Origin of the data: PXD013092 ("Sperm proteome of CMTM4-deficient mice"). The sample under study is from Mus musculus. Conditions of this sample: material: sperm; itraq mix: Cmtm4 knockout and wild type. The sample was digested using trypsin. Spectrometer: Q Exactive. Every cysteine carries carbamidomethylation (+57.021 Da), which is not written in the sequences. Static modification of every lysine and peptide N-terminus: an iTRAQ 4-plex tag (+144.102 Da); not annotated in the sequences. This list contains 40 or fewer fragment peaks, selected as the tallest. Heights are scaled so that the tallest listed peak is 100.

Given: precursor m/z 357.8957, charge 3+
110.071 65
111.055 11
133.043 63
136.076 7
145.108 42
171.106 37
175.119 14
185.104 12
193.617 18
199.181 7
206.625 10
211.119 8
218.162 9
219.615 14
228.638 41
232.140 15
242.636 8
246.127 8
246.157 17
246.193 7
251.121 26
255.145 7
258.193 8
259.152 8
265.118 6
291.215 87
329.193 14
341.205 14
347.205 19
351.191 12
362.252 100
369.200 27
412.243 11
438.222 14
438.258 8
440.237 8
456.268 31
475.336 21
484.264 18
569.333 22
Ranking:
  TTHLIAK 70%
  TTHLLAK 30%
Leucine and isoleucine cannot be told apart here.
Annotation, taking the likeliest candidate:
291.22  y_1
362.25  y_2
475.34  y_3
246.16  b_1
347.21  b_2
484.26  b_3
242.64  b_3(2+)
329.19  b_2-18
218.16  a_1
456.27  a_3
110.07  Imm-H
145.11  tag ion